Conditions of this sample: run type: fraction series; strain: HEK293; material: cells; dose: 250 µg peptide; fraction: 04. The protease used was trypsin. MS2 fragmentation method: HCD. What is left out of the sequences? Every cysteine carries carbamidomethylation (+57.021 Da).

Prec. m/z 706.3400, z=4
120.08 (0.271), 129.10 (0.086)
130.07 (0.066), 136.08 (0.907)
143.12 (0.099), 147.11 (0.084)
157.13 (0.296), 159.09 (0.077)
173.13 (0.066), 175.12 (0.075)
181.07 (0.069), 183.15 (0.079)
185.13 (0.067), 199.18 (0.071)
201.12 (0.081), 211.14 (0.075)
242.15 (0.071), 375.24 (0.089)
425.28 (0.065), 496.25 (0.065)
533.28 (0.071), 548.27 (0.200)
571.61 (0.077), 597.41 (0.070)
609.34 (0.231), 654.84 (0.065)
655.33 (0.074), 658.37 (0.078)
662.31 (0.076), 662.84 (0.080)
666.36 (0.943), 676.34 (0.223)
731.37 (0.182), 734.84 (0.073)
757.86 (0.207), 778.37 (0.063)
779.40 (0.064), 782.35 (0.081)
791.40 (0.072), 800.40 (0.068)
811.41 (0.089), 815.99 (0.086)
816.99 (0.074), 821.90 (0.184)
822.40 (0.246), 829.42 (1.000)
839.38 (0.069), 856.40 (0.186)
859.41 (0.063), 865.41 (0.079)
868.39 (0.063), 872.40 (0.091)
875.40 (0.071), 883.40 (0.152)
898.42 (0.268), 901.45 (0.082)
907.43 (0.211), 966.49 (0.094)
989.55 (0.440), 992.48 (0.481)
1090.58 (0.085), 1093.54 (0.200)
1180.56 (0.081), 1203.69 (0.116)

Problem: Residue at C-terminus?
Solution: R, that is, arginine.

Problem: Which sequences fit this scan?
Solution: (carb)-HVNIDHLHVGWYQSTYYGSFVTR, 0.99

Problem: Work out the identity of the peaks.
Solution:
y7	829.42
y6	666.36
imm Y	136.08
y8	992.48
imm F	120.08
y15-H2O²⁺	898.42
b13²⁺ iso1	822.40
y5	609.34
b11²⁺	676.34
y15²⁺	907.43
b12²⁺	757.86
y9	1093.54
b13³⁺	548.27
b14-H2O²⁺	856.40
b13²⁺	821.90
y3	375.24
y7-H2O	811.41
internal VT	201.12
y10	1180.56
b14²⁺	865.41
imm W	159.09
y1	175.12
b1	181.07
internal VT-CO	173.13
b8-H2O²⁺	496.25

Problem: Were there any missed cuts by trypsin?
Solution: None were missed.

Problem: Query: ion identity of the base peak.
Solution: The ion y7 gives the peak at m/z 829.42; it corresponds to the last 7 residues (YGSFVTR), charge 1+.

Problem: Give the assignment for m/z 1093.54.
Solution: The peak at m/z 1093.54 belongs to y9, i.e. the last 9 residues (TYYGSFVTR), charge 1+.